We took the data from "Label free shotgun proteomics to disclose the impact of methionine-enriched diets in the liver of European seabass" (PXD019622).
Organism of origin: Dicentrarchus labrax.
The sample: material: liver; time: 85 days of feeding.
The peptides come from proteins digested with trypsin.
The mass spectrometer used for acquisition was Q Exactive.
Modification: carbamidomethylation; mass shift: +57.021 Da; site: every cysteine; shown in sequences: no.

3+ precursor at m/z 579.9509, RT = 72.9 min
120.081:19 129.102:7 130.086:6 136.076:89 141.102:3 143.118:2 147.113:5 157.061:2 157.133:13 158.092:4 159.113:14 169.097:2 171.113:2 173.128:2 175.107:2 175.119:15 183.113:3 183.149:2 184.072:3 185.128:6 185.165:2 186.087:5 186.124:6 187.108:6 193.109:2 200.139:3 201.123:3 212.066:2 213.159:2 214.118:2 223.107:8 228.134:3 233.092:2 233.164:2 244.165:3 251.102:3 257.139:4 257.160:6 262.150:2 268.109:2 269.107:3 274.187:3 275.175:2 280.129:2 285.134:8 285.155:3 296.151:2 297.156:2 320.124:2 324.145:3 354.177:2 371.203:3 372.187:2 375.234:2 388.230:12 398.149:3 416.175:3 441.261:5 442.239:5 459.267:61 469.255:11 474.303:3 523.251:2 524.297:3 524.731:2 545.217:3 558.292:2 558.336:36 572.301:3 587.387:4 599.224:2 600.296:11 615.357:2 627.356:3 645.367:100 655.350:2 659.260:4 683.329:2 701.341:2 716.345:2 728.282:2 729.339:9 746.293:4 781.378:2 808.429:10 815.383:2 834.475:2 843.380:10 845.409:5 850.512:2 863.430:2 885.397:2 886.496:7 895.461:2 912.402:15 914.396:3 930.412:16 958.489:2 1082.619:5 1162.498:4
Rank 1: ALFHMENSYSVANVR
Probability: 0.99
Close rivals: none
Molecular formula: C76H116N22O23S
Share of listed intensity explained: 80%
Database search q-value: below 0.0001
Neutral mass: 1736.831 Da
Residues whose order the peaks leave open: A1-L2, F3-H4
Annotation:
175.119: y1
274.187: y2
388.230: y3
459.267: y4
558.336: y5
645.367: y6
808.429: y7
895.461: y8
185.128: b2
469.255: b4
600.296: b5
729.339: b6
843.380: b7
930.412: b8
158.092: y1-NH3
257.160: y2-NH3
371.203: y3-NH3
442.239: y4-NH3
627.356: y6-H2O
912.402: b8-H2O
1162.498: b10-H2O
157.133: a2
441.261: a4
572.301: a5
701.341: a6
815.383: a7
143.118: VA-CO internal
159.113: SV-CO internal
169.097: SV-H2O internal
171.113: VA internal
186.087: AN internal
186.124: NV-CO internal
187.108: SV internal
214.118: NV internal
223.107: SY-CO internal
233.092: SY-H2O internal
251.102: SY internal
257.139: FH-CO internal
269.107: HM internal
285.134: FH internal
285.155: VAN internal
372.187: SVAN internal
398.149: HME internal
416.175: FHM internal
545.217: FHME internal
120.081: imm(F)
136.076: imm(Y)